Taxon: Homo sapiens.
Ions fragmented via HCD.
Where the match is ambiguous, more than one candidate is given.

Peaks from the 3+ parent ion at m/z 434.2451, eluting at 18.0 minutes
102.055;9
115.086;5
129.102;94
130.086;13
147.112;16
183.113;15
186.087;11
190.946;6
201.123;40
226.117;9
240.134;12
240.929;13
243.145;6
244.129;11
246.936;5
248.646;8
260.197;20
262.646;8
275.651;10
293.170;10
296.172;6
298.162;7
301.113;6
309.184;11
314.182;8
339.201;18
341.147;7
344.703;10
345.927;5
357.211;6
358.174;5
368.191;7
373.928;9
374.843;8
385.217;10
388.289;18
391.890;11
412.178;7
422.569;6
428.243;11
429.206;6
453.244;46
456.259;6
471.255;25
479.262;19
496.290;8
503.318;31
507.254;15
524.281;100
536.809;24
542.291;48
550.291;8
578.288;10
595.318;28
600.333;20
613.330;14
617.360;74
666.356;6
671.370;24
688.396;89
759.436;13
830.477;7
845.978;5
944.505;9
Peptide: EVKNAAANDKLK
Posterior probability: 99%
Modifications: none; Monoisotopic mass: 1299.7147 Da; Error: -0.9 ppm; Bond coverage: 10 of 11; Source protein: Cytoplasmic dynein 1 heavy chain 1 (DYNC1H1, Q14204); Residues: 3230-3241; Organism: Homo sapiens; Neutral mass: 1299.713 Da; Stretches of unproven order: E1-V2
Ion assignments: 524.281 (b5-H2O) | 129.102 (y1-H2O) | 688.396 (y6) | 617.360 (y5) | 542.291 (b5) | 453.244 (b4-H2O) | 201.123 (a2) | 503.318 (y4) | 595.318 (b6-H2O) | 471.255 (b4) | 536.809 (y10++) | 671.370 (y6-NH3) | 260.197 (y2) | 600.333 (y5-NH3) | 339.201 (b3-H2O) | 388.289 (y3) | 147.112 (y1) | 613.330 (b6) | 759.436 (y7) | 130.086 (y1-NH3) | 428.243 (p-H2O+++) | 186.087 (int. NA) | 244.129 (int. DK) | 309.184 (y5++) | 344.703 (y6++) | 385.217 (int. KNAA) | 944.505 (y9) | 102.055 (a1) | 262.646 (b5-H2O++) | 314.182 (int. KNA) | 298.162 (b6-H2O++) | 830.477 (y8) | 429.206 (int. ANDK) | 301.113 (int. AND) | 357.211 (b3) | 243.145 (int. KN) | 666.356 (b7-H2O) | 358.174 (int. NDK)